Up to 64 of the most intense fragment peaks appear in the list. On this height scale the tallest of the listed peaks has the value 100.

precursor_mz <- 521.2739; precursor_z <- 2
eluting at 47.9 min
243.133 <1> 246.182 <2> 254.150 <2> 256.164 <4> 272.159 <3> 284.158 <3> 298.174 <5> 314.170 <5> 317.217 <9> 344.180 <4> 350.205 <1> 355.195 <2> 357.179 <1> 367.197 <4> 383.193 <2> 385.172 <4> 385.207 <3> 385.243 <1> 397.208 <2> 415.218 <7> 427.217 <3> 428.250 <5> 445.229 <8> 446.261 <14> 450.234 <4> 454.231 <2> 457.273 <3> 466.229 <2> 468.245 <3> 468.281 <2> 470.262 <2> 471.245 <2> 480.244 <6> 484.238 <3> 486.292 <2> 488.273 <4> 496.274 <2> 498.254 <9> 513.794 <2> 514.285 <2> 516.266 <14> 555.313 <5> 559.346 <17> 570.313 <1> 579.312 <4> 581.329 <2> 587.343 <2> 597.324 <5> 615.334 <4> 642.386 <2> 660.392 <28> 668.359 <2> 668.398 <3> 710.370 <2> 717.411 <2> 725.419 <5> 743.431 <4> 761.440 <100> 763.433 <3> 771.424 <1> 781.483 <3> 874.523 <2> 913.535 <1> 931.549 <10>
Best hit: ELASPVSPEL [moderate, 75%]; none of these [very weak, 25%]
Observed mass: 1040.533 Da
Fragment annotation: [(445.229, "y4"), (243.133, "b2"), (314.170, "b3"), (498.254, "b5"), (597.324, "b6"), (427.217, "y4-H2O"), (710.370, "y7-H2O"), (383.193, "b4-H2O"), (480.244, "b5-H2O"), (579.312, "b6-H2O"), (470.262, "a5")]

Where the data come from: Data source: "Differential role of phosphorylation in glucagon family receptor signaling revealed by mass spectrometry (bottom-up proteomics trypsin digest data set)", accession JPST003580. The specimen is from Homo sapiens. Sample details: strain: FreeStyle 293-F; material: cells; treatment: glucagon (1-29); dose: 1 µM; time: 10 min. Digest: trypsin.